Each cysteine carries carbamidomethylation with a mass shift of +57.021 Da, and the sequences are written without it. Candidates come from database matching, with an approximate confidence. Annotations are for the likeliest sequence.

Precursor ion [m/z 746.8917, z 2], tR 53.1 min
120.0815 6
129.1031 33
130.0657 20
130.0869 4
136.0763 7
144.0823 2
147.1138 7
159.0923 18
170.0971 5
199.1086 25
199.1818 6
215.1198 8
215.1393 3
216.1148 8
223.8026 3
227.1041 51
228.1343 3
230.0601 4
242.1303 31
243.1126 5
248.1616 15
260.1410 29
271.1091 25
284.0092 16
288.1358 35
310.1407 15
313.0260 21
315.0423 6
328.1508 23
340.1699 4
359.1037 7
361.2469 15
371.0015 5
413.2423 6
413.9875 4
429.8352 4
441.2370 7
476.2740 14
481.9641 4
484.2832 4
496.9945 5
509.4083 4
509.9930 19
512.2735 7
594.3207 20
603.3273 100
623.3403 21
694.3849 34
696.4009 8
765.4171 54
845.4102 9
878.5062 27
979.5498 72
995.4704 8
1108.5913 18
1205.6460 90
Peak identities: [(120.0815, "F immonium"), (129.1031, "y1-18"), (130.0869, "y1-17"), (147.1138, "y1"), (159.0923, "W immonium"), (199.1086, "internal TP"), (215.1393, "internal TL"), (227.1041, "internal PE"), (248.1616, "y2"), (260.1410, "a2"), (288.1358, "b2"), (310.1407, "internal TPE-18"), (328.1508, "internal TPE"), (361.2469, "y3"), (441.2370, "internal PETL"), (476.2740, "y4"), (512.2735, "internal PETLA"), (594.3207, "y11-18^2+"), (603.3273, "y11^2+"), (623.3403, "y5"), (694.3849, "y6"), (765.4171, "y7"), (878.5062, "y8"), (979.5498, "y9"), (1108.5913, "y10"), (1205.6460, "y11")]
Likeliest peptide: WTPETLAAFDLTK, 0.99
Formula: C70H105N15O21 | Monoisotopic mass: 1491.7609 Da | Precursor mass error: +5.3 ppm | Bonds covered: 11 of 12 | Protein: BRO1 domain-containing protein BROX (BROX, Q5VW32) | Location: 365-377 | Precursor neutral mass: 1491.769 Da | Order not shown by the fragments: W1-T2

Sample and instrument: Species: Homo sapiens. Spectra were acquired by HCD fragmentation.